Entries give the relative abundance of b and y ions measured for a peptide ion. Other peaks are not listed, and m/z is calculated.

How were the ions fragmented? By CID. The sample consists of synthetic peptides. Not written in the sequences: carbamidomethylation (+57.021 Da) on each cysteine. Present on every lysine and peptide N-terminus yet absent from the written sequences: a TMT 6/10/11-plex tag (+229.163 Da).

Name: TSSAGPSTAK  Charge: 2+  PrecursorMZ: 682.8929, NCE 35
331.218 = 1700 [b1]
376.276 = 3999 [y1]
418.250 = 1700 [b2]
430.756 = 300 [y7²⁺]
447.313 = 3401 [y2]
474.272 = 100 [y8²⁺]
505.282 = 3799 [b3]
517.788 = 500 [y9²⁺]
548.361 = 3701 [y3]
576.319 = 5498 [b4]
633.341 = 7100 [b5]
635.393 = 2000 [y4]
730.393 = 400 [b6]
732.445 = 4500 [y5]
789.467 = 10000 [y6]
817.425 = 2100 [b7]
860.504 = 4500 [y7]
918.473 = 1899 [b8]
947.536 = 3401 [y8]
989.510 = 2700 [b9]
1034.568 = 4199 [y9]

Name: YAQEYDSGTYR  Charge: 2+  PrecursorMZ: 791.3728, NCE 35
338.182 = 100 [y2]
393.234 = 1000 [b1]
464.271 = 700 [b2]
496.251 = 200 [y4]
583.283 = 10000 [y5]
592.329 = 900 [b3]
698.310 = 400 [y6]
721.372 = 1700 [b4]
861.374 = 1200 [y7]
884.435 = 700 [b5]
990.416 = 600 [y8]
999.462 = 8701 [b6]
1086.494 = 400 [b7]
1118.475 = 500 [y9]
1143.516 = 300 [b8]
1189.512 = 1300 [y10]
1244.563 = 400 [b9]
1407.627 = 300 [b10]

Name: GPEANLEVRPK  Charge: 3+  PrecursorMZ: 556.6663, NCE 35
237.168 = 200 [y2²⁺]
287.192 = 300 [b1]
315.218 = 200 [y3²⁺]
364.753 = 10000 [y4²⁺]
376.276 = 400 [y1]
429.274 = 100 [y5²⁺]
473.328 = 3701 [y2]
485.816 = 200 [y6²⁺]
513.287 = 1300 [b3]
542.837 = 300 [y7²⁺]
578.356 = 2400 [y8²⁺]
584.324 = 700 [b4]
598.335 = 1100 [b9²⁺]
646.862 = 300 [b10²⁺]
691.404 = 1700 [y10²⁺]
698.367 = 1000 [b5]
728.498 = 100 [y4]
811.451 = 500 [b6]
940.494 = 3301 [b7]
1039.562 = 100 [b8]

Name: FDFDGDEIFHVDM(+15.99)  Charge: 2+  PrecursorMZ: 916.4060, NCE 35
377.239 = 200 [b1]
380.149 = 200 [y3]
453.705 = 300 [y7²⁺]
492.266 = 1300 [b2]
517.208 = 1200 [y4]
639.334 = 300 [b3]
664.276 = 900 [y5]
726.835 = 10000 [b10²⁺]
728.290 = 700 [y12²⁺]
754.361 = 3301 [b4]
776.370 = 5498 [b11²⁺]
777.360 = 600 [y6]
811.382 = 200 [b5]
833.883 = 5498 [b12²⁺]
906.403 = 300 [y7]
926.409 = 1801 [b6]
1055.452 = 2300 [b7]
1078.451 = 1300 [y9]
1168.536 = 3601 [b8]
1193.478 = 100 [y10]
1315.604 = 6201 [b9]
1340.546 = 500 [y11]
1452.663 = 500 [b10]
1455.573 = 100 [y12]

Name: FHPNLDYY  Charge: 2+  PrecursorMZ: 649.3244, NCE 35
345.145 = 400 [y2]
363.200 = 1200 [b4²⁺]
377.239 = 200 [b1]
419.742 = 1100 [b5²⁺]
477.256 = 10000 [b6²⁺]
514.298 = 3401 [b2]
558.787 = 6602 [b7²⁺]
573.255 = 100 [y4]
725.393 = 500 [b4]
784.351 = 1600 [y6]
838.477 = 500 [b5]
953.504 = 900 [b6]

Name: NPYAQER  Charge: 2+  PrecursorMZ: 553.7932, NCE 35
175.119 = 1899 [y1]
252.132 = 200 [y4²⁺]
304.162 = 200 [y2]
344.213 = 6602 [b1]
432.220 = 300 [y3]
441.266 = 400 [b2]
503.257 = 700 [y4]
604.329 = 2600 [b3]
666.321 = 400 [y5]
675.366 = 2900 [b4]
763.373 = 10000 [y6]
803.425 = 2400 [b5]
932.468 = 3601 [b6]

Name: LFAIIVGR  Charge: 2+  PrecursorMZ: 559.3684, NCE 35
175.119 = 2300 [y1]
232.140 = 400 [y2]
314.711 = 1801 [y6²⁺]
331.209 = 700 [y3]
343.254 = 4500 [b1]
444.293 = 1801 [y4]
490.323 = 4600 [b2]
561.360 = 700 [b3]
628.414 = 3899 [y6]
674.444 = 8198 [b4]
775.482 = 10000 [y7]
787.528 = 7500 [b5]
886.596 = 2700 [b6]
943.618 = 2700 [b7]

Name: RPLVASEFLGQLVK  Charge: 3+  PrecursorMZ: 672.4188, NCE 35
294.718 = 143 [y3²⁺]
348.242 = 143 [b4²⁺]
358.747 = 286 [y4²⁺]
376.276 = 4856 [y1]
383.760 = 143 [b5²⁺]
386.271 = 286 [b1]
387.258 = 143 [y5²⁺]
427.276 = 428 [b6²⁺]
443.800 = 143 [y6²⁺]
475.344 = 6855 [y2]
483.324 = 286 [b2]
491.798 = 2856 [b7²⁺]
517.334 = 428 [y7²⁺]
565.332 = 7427 [b8²⁺]
581.855 = 428 [y8²⁺]
588.428 = 4570 [y3]
596.408 = 428 [b3]
621.874 = 5859 [b9²⁺]
625.371 = 428 [y9²⁺]
650.385 = 6001 [b10²⁺]
660.890 = 1428 [y10²⁺]
695.477 = 428 [b4]
714.414 = 10000 [b11²⁺]
716.487 = 1428 [y4]
766.514 = 286 [b5]
770.956 = 7998 [b12²⁺]
773.508 = 2856 [y5]
815.492 = 714 [y13²⁺]
820.490 = 3428 [b13²⁺]
853.546 = 286 [b6]
886.592 = 571 [y6]
982.588 = 857 [b7]
1033.661 = 286 [y7]
1129.657 = 1000 [b8]
1242.741 = 571 [b9]
1299.762 = 286 [b10]

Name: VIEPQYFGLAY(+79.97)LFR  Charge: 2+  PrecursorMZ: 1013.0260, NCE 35
322.187 = 800 [y2]
329.239 = 2200 [b1]
435.271 = 500 [y3]
442.323 = 3201 [b2]
460.225 = 800 [y7²⁺]
533.760 = 800 [y8²⁺]
571.365 = 6699 [b3]
615.291 = 1100 [y9²⁺]
668.418 = 1700 [b4]
678.301 = 1700 [y4]
679.321 = 800 [y10²⁺]
727.847 = 2900 [y11²⁺]
749.338 = 3000 [y5]
792.368 = 2500 [y12²⁺]
796.477 = 4199 [b5]
848.910 = 7002 [y13²⁺]
862.422 = 2600 [y6]
919.444 = 3799 [y7]
959.540 = 10000 [b6]
1066.512 = 3101 [y8]
1106.608 = 3501 [b7]
1163.630 = 1801 [b8]
1229.575 = 3401 [y9]
1276.714 = 3401 [b9]
1347.751 = 2800 [b10]
1357.634 = 3401 [y10]
1454.687 = 8701 [y11]
1583.729 = 1100 [y12]
1590.781 = 1100 [b11]
1696.813 = 2600 [y13]
1703.865 = 300 [b12]
1850.933 = 1200 [b13]